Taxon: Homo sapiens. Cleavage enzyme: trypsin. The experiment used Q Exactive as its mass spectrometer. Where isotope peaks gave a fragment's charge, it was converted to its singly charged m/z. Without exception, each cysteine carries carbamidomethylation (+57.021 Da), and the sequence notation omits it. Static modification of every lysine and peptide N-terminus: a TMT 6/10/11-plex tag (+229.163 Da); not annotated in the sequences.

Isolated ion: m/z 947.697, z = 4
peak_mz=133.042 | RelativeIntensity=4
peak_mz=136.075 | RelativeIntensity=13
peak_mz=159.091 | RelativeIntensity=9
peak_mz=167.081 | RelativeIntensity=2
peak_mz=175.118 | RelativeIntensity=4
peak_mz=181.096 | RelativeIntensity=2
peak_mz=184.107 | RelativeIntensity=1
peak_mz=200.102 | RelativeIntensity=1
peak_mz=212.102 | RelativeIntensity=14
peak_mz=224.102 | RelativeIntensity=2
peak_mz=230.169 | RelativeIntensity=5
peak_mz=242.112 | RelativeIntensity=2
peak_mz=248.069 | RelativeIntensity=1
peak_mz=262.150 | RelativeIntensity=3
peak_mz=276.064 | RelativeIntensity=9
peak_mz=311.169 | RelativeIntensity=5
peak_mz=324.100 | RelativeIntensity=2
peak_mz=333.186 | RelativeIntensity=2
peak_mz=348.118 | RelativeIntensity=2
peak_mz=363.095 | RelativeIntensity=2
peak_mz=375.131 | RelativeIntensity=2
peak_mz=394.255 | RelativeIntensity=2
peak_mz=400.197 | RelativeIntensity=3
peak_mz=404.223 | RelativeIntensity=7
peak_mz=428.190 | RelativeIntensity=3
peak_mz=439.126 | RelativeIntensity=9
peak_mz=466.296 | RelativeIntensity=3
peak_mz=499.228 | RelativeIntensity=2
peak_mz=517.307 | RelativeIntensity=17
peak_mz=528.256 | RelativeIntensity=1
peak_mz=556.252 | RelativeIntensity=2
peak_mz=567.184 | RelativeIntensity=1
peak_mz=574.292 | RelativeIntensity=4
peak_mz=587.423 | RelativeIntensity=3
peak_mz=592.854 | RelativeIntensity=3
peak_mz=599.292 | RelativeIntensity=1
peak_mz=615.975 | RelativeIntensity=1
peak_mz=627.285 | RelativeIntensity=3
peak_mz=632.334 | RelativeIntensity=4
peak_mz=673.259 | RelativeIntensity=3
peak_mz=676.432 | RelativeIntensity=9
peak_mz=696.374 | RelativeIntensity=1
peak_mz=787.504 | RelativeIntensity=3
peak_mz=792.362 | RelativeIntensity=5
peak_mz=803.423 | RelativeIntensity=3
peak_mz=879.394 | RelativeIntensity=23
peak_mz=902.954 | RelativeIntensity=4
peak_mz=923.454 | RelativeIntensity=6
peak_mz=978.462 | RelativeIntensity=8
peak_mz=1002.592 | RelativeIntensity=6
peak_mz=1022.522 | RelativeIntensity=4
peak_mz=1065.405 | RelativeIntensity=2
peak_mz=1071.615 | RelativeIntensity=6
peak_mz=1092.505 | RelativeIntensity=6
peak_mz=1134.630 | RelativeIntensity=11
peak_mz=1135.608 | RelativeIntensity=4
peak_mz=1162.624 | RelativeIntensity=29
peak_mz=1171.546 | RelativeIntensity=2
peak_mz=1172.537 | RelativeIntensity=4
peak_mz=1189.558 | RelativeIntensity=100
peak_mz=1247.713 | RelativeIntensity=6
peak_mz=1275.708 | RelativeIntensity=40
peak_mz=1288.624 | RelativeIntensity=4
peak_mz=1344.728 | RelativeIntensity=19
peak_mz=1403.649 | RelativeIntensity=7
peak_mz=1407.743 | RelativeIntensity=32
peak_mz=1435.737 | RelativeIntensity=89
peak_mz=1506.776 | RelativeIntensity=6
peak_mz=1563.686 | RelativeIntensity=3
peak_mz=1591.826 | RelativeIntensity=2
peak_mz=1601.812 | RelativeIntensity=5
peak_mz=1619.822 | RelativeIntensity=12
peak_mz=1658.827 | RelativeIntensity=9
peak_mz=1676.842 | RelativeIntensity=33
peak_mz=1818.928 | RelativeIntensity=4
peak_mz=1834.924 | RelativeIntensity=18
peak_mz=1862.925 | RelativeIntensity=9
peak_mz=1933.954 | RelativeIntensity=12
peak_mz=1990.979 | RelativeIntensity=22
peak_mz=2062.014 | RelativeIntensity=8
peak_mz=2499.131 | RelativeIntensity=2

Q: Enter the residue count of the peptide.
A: 30 residues.

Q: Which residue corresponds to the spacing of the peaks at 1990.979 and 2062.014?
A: The step is 71.035; alanine (A) has residue mass 71.037 and matches it.

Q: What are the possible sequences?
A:
1. KAESQCLCPSGWAGAYCDVPNVSCDIAASR 99%

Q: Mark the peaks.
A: 1189.56: y11, 1435.74: b8, 1275.71: b7, 1676.84: b11, 1407.74: a8, 1162.62: b6, 879.39: y8, 1990.98: b14, 1834.92: a12, 517.31: y5, 212.10: int PN, 136.08: Imm-Y, 1619.82: b10, 1933.95: b13, 1134.63: a6, 276.06: int CD, 159.09: Imm-W, 1658.83: b11-H2O, 439.13: int YCD, 1862.93: b12, 2062.01: b15, 978.46: y9, 1403.65: y13, 404.22: y4, 1002.59: b5, 923.45: b12-NH3++, 1092.51: y10, 1247.71: a7, 792.36: y7, 311.17: int VPN, 230.17: intact tag, 1601.81: b10-H2O, 632.33: y6, 175.12: y1, 133.04: Imm-C(cam), 1172.54: y11-NH3, 1288.62: y12, 262.15: y2, 673.26: int PNVSCD, 587.42: b1, 428.19: int PSGW, 1563.69: y14, 787.50: b3, 1171.55: y11-H2O, 556.25: int PSGWAG, 324.10: int YC, 363.10: int SCD, 333.19: y3, 394.26: b3++, 1591.83: a10, 499.23: int PSGWA, 375.13: int CDV, 242.11: int PSG, 224.10: int PSG-H2O, 184.11: int PN-CO, 248.07: int SC, 200.10: int AGA

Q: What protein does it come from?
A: Neurogenic locus notch homolog protein 2 (NOTCH2, Q04721), residues 1082 to 1111.

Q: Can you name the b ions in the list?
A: b1, b3, b5, b6, b7, b8, b10, b11, b12, b13, b14 and b15.